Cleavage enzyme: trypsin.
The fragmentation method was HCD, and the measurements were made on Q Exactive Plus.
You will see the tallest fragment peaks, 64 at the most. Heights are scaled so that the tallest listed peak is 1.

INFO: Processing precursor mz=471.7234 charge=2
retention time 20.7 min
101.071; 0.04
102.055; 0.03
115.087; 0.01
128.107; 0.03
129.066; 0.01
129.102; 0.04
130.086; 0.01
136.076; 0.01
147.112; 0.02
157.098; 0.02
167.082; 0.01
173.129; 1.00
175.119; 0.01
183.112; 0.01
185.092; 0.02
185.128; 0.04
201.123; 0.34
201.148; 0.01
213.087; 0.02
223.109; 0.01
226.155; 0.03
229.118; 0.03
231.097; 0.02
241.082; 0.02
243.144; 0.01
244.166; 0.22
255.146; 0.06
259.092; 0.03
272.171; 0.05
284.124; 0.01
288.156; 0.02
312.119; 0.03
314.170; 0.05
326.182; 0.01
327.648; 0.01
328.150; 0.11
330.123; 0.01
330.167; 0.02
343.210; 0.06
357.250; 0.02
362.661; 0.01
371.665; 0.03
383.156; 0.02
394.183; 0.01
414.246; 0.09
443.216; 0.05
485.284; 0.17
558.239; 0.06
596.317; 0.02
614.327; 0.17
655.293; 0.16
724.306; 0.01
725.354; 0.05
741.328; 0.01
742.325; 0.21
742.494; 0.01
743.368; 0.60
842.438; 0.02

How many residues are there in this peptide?
Residue count: 8.

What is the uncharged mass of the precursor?
A neutral mass of 941.432 Da follows from (m/z − 1.00728) × 2.

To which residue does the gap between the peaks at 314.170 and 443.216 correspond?
The gap amounts to 129.046; the matching residue is glutamate (E) at residue mass 129.043.

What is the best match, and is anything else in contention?
1. SLSPDEER[Label:13C(6)15N(4)] [0.99]

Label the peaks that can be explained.
mz,ion
102.06,Imm-E
157.10,int(SP-CO)
167.08,int(SP-H2O)
173.13,a2
183.11,b2-H2O
185.09,int(SP)
185.13,y1
201.12,b2
213.09,int(PD)
231.10,int(EE-CO)
241.08,int(EE-H2O)
259.09,int(EE)
288.16,b3
314.17,y2
328.15,y5^2
362.66,y6-H2O^2
371.67,y6^2
443.22,y3
558.24,y4
655.29,y5
742.33,y6

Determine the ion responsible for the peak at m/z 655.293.
m/z 655.293 is y5: the last 5 residues (PDEER), charge 1+.

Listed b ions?
b2 and b3.

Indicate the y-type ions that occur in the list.
y1, y2, y3, y4, y5 and y6.

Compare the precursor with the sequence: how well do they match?
With a calculated m/z of 471.7238, the error comes to -0.8 ppm.